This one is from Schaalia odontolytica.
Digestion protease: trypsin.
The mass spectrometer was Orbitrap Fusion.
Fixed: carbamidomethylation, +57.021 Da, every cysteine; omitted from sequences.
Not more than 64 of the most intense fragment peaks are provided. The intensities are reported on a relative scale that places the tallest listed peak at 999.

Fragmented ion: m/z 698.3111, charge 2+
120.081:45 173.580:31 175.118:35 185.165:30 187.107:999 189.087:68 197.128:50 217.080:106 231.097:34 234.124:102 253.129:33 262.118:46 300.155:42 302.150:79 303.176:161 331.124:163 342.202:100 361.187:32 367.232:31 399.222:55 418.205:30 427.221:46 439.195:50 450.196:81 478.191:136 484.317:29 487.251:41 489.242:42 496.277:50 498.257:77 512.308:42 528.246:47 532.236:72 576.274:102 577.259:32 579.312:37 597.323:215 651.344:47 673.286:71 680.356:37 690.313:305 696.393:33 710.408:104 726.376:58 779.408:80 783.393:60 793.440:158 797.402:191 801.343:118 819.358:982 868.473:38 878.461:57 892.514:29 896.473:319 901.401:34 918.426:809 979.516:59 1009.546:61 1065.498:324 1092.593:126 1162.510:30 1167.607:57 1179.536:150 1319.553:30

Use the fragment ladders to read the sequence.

The uncharged mass of the precursor at m/z 698.3111 (2+) is 1394.608 Da.

Here is the y series, read from the C-terminus and starting from water plus a proton (19.018):
y1 175.118: +156.100 = R
y? 303.176: +128.058 = possibly Q, or A + G
y? 418.205: +115.029 = D
y? 489.242: +71.037 = A
y? 576.274: +87.032 = S
y? 690.313: +114.039 = N
y? 819.358: +129.045 = E
y? 918.426: +99.068 = V
y? 1065.498: +147.072 = F
y? 1179.536: +114.038 = N
Gap from the last y ion to MH+: 216.08 = possibly D + T, or E + S

b series, N-terminal residue first, counted from a proton (1.007):
b2 217.080: +216.073 = possibly D + T, or E + S
b3 331.124: +114.044 = N
b4 478.191: +147.067 = F
b5 577.259: +99.068 = V

Putting the steps together: [gap 216.073]NFVENSAD[gap 128.058]R. This is not a full sequence.

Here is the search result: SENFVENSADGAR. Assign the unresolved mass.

SE accounts for the 216.073 gap (calc. 216.075).
GA accounts for the 128.058 gap (calc. 128.059).
Its calculated mass is 1394.606 Da, and the precursor gives 1394.608.

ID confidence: 0.99
Peak annotations:
| m/z | ion |
|---|---|
| 175.118 | y1 |
| 303.176 | y3 |
| 418.205 | y4 |
| 489.242 | y5 |
| 576.274 | y6 |
| 690.313 | y7 |
| 819.358 | y8 |
| 918.426 | y9 |
| 1065.498 | y10 |
| 1179.536 | y11 |
| 217.080 | b2 |
| 331.124 | b3 |
| 478.191 | b4 |
| 577.259 | b5 |
| 673.286 | y7-17 |
| 801.343 | y8-18 |
| 901.401 | y9-17 |
| 1162.510 | y11-17 |
| 189.087 | a2 |
| 450.196 | a4 |
| 234.124 | NF-28 internal |
| 262.118 | NF internal |
| 361.187 | NFV internal |
| 120.081 | F immonium |